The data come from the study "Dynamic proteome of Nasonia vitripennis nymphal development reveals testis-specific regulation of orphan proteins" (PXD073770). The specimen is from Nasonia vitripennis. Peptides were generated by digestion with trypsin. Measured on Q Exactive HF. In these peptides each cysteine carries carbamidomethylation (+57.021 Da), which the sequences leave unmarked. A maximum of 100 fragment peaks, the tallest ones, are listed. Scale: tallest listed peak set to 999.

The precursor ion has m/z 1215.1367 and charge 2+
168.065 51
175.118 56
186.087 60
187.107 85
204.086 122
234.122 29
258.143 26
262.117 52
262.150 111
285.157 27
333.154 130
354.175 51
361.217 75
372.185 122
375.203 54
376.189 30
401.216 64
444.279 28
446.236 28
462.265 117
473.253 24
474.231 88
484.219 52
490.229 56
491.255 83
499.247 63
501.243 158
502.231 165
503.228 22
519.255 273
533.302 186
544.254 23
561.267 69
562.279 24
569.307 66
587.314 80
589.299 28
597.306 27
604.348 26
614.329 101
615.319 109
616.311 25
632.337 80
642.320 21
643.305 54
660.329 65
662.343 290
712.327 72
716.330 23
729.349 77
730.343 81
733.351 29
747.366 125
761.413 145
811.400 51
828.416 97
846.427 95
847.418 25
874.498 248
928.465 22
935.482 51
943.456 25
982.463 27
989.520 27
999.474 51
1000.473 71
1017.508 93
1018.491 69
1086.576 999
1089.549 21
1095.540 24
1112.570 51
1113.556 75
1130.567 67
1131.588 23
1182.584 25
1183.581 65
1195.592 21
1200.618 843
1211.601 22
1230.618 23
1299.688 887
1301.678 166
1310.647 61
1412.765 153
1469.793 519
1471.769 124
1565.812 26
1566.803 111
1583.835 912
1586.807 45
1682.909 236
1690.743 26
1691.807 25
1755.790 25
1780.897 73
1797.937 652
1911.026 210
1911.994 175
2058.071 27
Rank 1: SVANFIDVNGIVNPDLVEATVSR
Probability: 99%
Modified residues: none; Theoretical neutral mass: 2428.2598 Da; Mass error: -0.4 ppm; Matched intensity: 81%; From protein: Signal peptidase complex subunit 2 (A0A7M7T9H9); Residues: 162-184; Order not fixed by the main ion series: S1-V2
Peak annotations: [(175.118, "y(1)"), (262.150, "y(2)"), (361.217, "y(3)"), (462.265, "y(4)"), (533.302, "y(5)"), (662.343, "y(6)"), (761.413, "y(7)"), (874.498, "y(8)"), (989.520, "y(9)"), (1086.576, "y(10)"), (1200.618, "y(11)"), (1299.688, "y(12)"), (1412.765, "y(13)"), (1469.793, "y(14)"), (1583.835, "y(15)"), (1682.909, "y(16)"), (1797.937, "y(17)"), (1911.026, "y(18)"), (2058.071, "y(19)"), (187.107, "b(2)"), (258.143, "b(3)"), (372.185, "b(4)"), (519.255, "b(5)"), (632.337, "b(6)"), (747.366, "b(7)"), (846.427, "b(8)"), (1017.508, "b(10)"), (1130.567, "b(11)"), (1183.581, "y(11)-NH3"), (1565.812, "y(15)-H2O"), (1566.803, "y(15)-NH3"), (1780.897, "y(17)-NH3"), (354.175, "b(4)-H2O"), (501.243, "b(5)-H2O"), (502.231, "b(5)-NH3"), (614.329, "b(6)-H2O"), (615.319, "b(6)-NH3"), (729.349, "b(7)-H2O"), (730.343, "b(7)-NH3"), (828.416, "b(8)-H2O"), (943.456, "b(9)-NH3"), (999.474, "b(10)-H2O"), (1000.473, "b(10)-NH3"), (1112.570, "b(11)-H2O"), (1113.556, "b(11)-NH3"), (604.348, "a(6)"), (186.087, "internal-AN"), (234.122, "internal-NF-CO"), (262.117, "internal-NF"), (285.157, "internal-VAN"), (333.154, "internal-ANF"), (375.203, "internal-NFI"), (446.236, "internal-ANFI"), (490.229, "internal-NFID")]